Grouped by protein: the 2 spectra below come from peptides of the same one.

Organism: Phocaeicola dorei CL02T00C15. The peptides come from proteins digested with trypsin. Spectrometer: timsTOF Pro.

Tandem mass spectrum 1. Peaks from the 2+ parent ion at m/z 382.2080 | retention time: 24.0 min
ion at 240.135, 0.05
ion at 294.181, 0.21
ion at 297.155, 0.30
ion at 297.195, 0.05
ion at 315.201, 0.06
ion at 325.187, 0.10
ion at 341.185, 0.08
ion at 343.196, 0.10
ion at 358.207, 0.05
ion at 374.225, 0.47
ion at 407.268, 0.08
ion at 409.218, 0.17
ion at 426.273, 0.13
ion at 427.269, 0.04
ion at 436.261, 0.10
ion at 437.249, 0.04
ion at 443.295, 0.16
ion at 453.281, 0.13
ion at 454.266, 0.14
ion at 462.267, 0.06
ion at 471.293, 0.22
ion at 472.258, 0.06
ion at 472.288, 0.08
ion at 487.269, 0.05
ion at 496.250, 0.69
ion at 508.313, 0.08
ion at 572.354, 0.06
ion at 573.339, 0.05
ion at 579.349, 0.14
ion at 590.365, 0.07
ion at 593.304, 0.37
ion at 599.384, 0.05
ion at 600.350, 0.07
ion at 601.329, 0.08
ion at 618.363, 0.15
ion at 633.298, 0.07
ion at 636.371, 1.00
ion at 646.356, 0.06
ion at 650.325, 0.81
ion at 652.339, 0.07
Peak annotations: {"y6": 650.325, "y4": 496.250, "y5": 593.304, "y5²⁺": 297.155, "y3": 409.218, "y6-NH3": 633.298}
Putative peptide: LGPSYAR
Reliability: 0.99

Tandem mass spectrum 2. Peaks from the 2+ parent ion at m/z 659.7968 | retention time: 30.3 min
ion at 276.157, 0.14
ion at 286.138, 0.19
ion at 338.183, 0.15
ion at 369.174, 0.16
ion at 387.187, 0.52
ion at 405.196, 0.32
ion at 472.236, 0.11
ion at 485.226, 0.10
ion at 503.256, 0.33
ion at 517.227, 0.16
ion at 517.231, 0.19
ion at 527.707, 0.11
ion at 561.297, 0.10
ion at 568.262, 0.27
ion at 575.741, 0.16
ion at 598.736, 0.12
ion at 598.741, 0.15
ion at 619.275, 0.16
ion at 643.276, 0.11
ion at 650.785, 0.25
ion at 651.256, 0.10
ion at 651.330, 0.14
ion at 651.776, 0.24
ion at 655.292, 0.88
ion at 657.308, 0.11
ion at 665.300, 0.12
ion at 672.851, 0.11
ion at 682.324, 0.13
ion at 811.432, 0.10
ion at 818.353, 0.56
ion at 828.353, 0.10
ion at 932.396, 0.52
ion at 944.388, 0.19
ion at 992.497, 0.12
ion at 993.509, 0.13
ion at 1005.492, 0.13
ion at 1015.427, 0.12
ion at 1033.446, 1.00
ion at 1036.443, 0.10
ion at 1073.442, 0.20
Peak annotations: {"y8": 1033.446, "y5": 655.292, "y6": 818.353, "b4": 387.187, "y7": 932.396, "y3": 405.196, "y4": 568.262, "precursor-H2O²⁺": 650.785, "b3": 286.138, "b4-H2O": 369.174, "y8²⁺": 517.227, "y2": 276.157, "y8-H2O": 1015.427}
Putative peptide: DGITNYSYEEK
Reliability: 0.99

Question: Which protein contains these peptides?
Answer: Lipoprotein (E1J06_13170, A0AAX2R576).

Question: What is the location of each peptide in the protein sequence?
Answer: DGITNYSYEEK (201-211), LGPSYAR (325-331).

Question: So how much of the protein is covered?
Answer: Sequence coverage is 4% (18 of 455 residues).